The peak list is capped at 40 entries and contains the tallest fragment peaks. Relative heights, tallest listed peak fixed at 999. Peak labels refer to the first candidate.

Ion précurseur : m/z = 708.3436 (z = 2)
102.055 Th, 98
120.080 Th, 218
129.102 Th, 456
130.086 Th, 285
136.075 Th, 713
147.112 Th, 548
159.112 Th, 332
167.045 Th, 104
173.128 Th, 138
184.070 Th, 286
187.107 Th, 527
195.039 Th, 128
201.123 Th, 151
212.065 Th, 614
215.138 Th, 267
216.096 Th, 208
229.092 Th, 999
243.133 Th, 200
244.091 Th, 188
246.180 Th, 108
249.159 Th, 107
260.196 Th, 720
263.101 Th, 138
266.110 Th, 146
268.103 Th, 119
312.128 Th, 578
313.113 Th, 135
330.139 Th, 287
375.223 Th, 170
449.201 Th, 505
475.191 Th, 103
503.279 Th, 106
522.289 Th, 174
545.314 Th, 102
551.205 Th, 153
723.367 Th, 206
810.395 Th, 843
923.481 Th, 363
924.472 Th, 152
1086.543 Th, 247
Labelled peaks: 147.112 -> y1 +K, 246.180 -> y2 +V, 503.279 -> y4 +NE[+14.0157], 723.367 -> y6 +GY, 810.395 -> y7 +S, 923.481 -> y8 +L, 1086.543 -> y9 +Y, 229.092 -> b2 +NN, 330.139 -> b3 +T, 129.102 -> y1-H2O, 130.086 -> y1-NH3, 212.065 -> b2-NH3, 312.128 -> b3-H2O, 313.113 -> b3-NH3, 475.191 -> b4-H2O, 173.128 -> LS-CO internal, 201.123 -> LS internal, 215.138 -> E[+14.0157]V-CO internal, 216.096 -> NT internal, 243.133 -> E[+14.0157]V internal, 136.075 -> immonium Y
Hits:
1. NNTYLSGYNE[+14.0157]VK [likely]

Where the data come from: The sample originates from Saccharomycopsis capsularis. The peptides come from proteins digested with trypsin. What were the spectra measured on? Q Exactive. Where isotope peaks gave a fragment's charge, it was converted to its singly charged m/z.